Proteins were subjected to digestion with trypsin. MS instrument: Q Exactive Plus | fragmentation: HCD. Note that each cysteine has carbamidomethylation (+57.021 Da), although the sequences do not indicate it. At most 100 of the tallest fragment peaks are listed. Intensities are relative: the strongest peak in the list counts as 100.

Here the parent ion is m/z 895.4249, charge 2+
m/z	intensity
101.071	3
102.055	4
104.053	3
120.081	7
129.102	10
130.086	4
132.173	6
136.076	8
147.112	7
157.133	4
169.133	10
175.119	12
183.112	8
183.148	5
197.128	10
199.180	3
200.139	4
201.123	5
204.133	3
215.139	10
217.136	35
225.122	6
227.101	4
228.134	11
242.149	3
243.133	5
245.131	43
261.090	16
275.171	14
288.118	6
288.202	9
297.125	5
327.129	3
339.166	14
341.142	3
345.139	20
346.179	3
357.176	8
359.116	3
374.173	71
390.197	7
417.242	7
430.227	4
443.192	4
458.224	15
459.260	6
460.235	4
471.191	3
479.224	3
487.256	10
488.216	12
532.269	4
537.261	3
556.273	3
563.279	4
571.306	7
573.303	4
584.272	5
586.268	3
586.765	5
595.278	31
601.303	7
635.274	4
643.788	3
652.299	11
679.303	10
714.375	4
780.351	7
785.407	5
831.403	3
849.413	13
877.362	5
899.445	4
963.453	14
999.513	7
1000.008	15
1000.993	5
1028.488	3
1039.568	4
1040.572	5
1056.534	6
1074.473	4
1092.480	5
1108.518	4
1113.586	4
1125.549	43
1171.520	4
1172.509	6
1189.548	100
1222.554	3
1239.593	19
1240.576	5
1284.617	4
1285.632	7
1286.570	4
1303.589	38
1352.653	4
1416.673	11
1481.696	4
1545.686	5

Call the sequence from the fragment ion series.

Charge 2+ and m/z 895.4249 put the neutral mass of the precursor at 1788.835 Da.

y series, read from the C-terminus, starting from water plus a proton (19.018):
y1 175.119: +156.101 = R
y2 288.202: +113.083 = L/I
y3 417.242: +129.040 = E
y4 532.269: +115.027 = D
y5 679.303: +147.034 = M(+15.99)
y7 849.413: +170.110 = a gap consistent with A + V, or G + L/I
y8 963.453: +114.040 = N
y10 1189.548: +226.095 = a gap consistent with E + P
y11 1303.589: +114.041 = N
y12 1416.673: +113.084 = L/I
From the final y ion to the whole peptide (MH+): 373.17 = an open gap

b ions: N-terminus first, starting mass one proton (1.007):
b2 245.131: +244.124 = a gap consistent with F + P, or L/I + M
b3 374.173: +129.042 = E
b4 487.256: +113.083 = L/I
b5 601.303: +114.047 = N

Putting the steps together: [244.124]ELN[226.095]N[170.110]M(ox)DELR. This is not a full sequence. Any L could be I.

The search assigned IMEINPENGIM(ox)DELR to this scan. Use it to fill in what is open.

244.124 Da is IM, whose residues add up to 244.125.
226.095 Da is PE, whose residues add up to 226.095.
170.110 Da is GI, whose residues add up to 170.106.
Total: 1788.839 Da calculated, 1788.835 Da from the precursor.

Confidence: confident
Identified fragments: {"y1": 175.12, "y2": 288.20, "y3": 417.24, "y4": 532.27, "y5": 679.30, "y7": 849.41, "y8": 963.45, "y10": 1189.55, "y10++": 595.28, "y11": 1303.59, "y11++": 652.30, "y12": 1416.67, "b2": 245.13, "b3": 374.17, "b4": 487.26, "b5": 601.30, "y7-CH4SO": 785.41, "y7-H2O": 831.40, "y10-CH4SO": 1125.55, "y10-CH4SO++": 563.28, "y10-H2O++": 586.27, "y10-NH3++": 586.77, "y11-CH4SO": 1239.59, "y11-NH3": 1286.57, "y11-NH3++": 643.79, "b5-NH3": 584.27, "b11-H2O": 1240.58, "a2": 217.14, "a3": 346.18, "a4": 459.26, "a5": 573.30, "int(IN-CO)": 200.14, "int(EI-CO)": 215.14, "int(EI-H2O)": 225.12, "int(PE)": 227.10, "int(IN)": 228.13, "int(EI)": 243.13, "int(ME)": 261.09, "int(EIN-H2O)": 339.17, "int(NPE)": 341.14, "int(EIN)": 357.18, "int(MEIN)": 488.22, "immonium E": 102.06, "immonium M": 104.05}